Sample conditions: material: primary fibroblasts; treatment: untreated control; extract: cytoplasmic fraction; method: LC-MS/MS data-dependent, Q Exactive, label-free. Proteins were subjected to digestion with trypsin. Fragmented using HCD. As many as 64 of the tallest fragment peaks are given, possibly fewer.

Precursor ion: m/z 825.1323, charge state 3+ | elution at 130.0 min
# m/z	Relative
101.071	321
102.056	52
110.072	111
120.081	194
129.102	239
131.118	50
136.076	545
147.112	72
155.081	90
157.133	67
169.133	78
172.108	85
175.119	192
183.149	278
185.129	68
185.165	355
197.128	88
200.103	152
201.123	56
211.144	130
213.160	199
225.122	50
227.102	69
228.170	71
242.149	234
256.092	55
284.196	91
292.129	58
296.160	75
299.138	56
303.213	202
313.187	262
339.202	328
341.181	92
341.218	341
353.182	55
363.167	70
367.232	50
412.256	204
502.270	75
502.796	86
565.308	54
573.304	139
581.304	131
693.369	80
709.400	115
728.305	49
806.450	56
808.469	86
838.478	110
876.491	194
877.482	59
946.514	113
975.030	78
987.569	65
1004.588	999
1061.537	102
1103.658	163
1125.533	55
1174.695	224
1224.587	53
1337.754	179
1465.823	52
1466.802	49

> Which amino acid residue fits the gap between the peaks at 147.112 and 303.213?
A gap of 156.101 fits arginine (R), residue mass 156.101.

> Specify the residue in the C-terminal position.
Lysine, symbol K.

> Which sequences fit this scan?
VLQALGSEPIQYAVPVVKYDRK (99%)

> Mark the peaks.
101.071,immonium Q
102.056,immonium E
129.102,y1-H2O
136.076,immonium Y
147.112,y1
157.133,int(AL-CO)
169.133,int(VP-CO)
172.108,int(QA-CO)
183.149,int(PI-CO)
185.129,int(AL)
185.165,a2
197.128,int(VP)
200.103,int(QA)
211.144,int(PI)
213.160,b2
227.102,int(EP)
228.170,int(VK)
242.149,int(LQ)
292.129,int(QY)
303.213,y2
313.187,int(LQA)
339.202,int(PIQ)
341.218,b3
363.167,int(QYA)
367.232,int(AVPV)
412.256,b4
502.796,y8 2+
573.304,int(PIQYA)
581.304,y4
709.400,y5
808.469,y6
838.478,y14 2+
877.482,b9-H2O
946.514,y16 2+
975.030,y17 2+
987.569,y8-NH3
1004.588,y8
1103.658,y9
1174.695,y10
1337.754,y11
1465.823,y12

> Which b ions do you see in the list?
b2, b3 and b4.

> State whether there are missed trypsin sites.
n = 2; after K18 and R21.

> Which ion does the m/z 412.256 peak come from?
The ion b4 accounts for m/z 412.256: the first 4 residues (VLQA), charge 1+.

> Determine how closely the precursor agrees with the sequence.
By calculation the m/z is 825.1320, which means an error of +0.4 ppm.